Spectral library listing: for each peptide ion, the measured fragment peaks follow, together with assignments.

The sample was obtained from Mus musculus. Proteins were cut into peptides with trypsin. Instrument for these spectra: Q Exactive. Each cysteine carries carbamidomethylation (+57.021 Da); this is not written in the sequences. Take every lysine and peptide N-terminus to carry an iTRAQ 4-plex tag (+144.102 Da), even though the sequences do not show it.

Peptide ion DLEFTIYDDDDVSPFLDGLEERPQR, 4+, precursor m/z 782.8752
110.0710	17	?
120.0810	41	F immonium
136.0760	100	Y immonium
145.1090	24	cleaved tag
159.0920	17	?
175.1190	34	y1+
183.1490	10	?
185.0920	12	int. SP
187.1070	8	int. VS
212.1030	14	?
213.0870	11	?
214.1190	10	?
217.1340	16	int. PF-CO
229.1180	9	int. LD
231.0610	16	int. DD
245.1280	13	int. PF
260.1360	23	b1+
279.0970	13	int. YD
288.2030	12	?
291.2150	55	?
325.1870	8	?
332.1600	11	int. SPF
343.1910	10	y5++
346.0880	15	int. DDD
362.2520	11	?
363.1970	16	?
373.2200	17	b2+
386.2640	10	?
388.2680	63	?
400.2300	20	y3+
404.2990	28	?
421.2740	13	?
461.1150	12	int. DDDD
473.2390	13	int. PFLD
492.7650	88	y8++
502.2630	64	b3+
506.3100	11	?
606.8190	8	y10++
621.3350	11	a4+
649.3310	44	b4+
680.3530	11	y11++
685.3720	9	y5+
687.7000	14	?
706.3470	10	?
721.3840	14	?
728.8810	49	y12++
732.3690	93	b5-H2O+
750.3800	31	b5+
772.3960	47	y13++
821.9310	31	y14++
828.4210	10	?
845.4650	16	?
846.3890	13	?
846.5300	14	?
863.4700	9	b6+
879.4450	16	y15++
936.9580	11	y16++
967.4950	15	y8-NH3+
984.5240	17	y8+
994.4720	11	y17++
1009.4530	13	?
1031.0520	9	?
1051.9880	9	y18++
1082.5190	12	y9-NH3+
Confidence: firm